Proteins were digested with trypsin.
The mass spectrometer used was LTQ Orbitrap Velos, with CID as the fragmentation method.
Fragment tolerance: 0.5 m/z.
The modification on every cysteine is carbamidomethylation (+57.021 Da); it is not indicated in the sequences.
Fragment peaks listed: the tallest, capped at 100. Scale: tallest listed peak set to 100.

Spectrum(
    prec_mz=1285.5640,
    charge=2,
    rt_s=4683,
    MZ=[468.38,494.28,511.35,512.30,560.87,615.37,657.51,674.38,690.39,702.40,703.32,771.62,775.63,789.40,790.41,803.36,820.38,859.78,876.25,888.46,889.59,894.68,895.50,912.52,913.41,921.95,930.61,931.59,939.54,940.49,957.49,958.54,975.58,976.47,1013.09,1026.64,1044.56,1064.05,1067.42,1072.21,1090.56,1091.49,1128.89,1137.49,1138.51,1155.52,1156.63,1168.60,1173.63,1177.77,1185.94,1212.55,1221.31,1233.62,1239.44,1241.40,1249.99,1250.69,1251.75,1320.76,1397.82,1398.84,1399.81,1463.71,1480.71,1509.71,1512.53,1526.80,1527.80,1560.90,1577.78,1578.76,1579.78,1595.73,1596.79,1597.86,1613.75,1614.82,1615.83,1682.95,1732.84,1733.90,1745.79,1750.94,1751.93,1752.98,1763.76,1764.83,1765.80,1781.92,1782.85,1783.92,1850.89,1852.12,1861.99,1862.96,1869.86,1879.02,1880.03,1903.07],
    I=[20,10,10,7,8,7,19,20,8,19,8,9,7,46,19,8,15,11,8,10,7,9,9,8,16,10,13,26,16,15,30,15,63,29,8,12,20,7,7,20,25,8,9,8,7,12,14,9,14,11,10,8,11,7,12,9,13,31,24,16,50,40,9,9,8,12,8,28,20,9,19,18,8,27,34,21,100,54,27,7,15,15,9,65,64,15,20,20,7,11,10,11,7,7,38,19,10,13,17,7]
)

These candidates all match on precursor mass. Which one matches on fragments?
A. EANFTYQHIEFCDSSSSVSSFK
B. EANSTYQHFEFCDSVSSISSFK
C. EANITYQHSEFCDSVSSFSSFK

C, sequence EANITYQHSEFCDSVSSFSSFK. For the b and y ions, the match counts are 11 for A, 10 for B and 30 for C.

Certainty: very high
Fragment ions: 468.38 y4, 511.35 b5-H2O, 615.37 y5, 674.38 b6-H2O, 690.39 y12-H2O²⁺, 702.40 y6, 703.32 y6 M+1, 789.40 y7, 790.41 y7 M+1, 803.36 b7-NH3, 820.38 b7, 876.25 y15²⁺, 888.46 y8, 889.59 y8 M+1, 939.54 b8-H2O, 957.49 b8, 975.58 y9, 976.47 y9 M+1, 1026.64 b9-H2O, 1044.56 b9, 1072.21 y18²⁺, 1090.56 y10, 1091.49 y10 M+1, 1128.89 y19²⁺, 1155.52 b10-H2O, 1156.63 b10-NH3, 1173.63 b10, 1221.31 y21²⁺, 1233.62 y11-NH3, 1250.69 y11, 1251.75 y11 M+1, 1320.76 b11, 1397.82 y12, 1398.84 y12 M+1, 1463.71 b12-NH3, 1480.71 b12, 1509.71 y13-NH3, 1526.80 y13, 1527.80 y13 M+1, 1577.78 b13-H2O, 1578.76 b13-H2O M+1, 1595.73 b13, 1596.79 y14-NH3, 1597.86 y14-NH3 M+1, 1613.75 y14, 1614.82 y14 M+1, 1682.95 b14, 1732.84 y15-H2O, 1733.90 y15-H2O M+1, 1750.94 y15, 1751.93 y15 M+1, 1763.76 b15-H2O, 1781.92 b15, 1782.85 b15 M+1, 1850.89 b16-H2O, 1879.02 y16, 1880.03 y16 M+1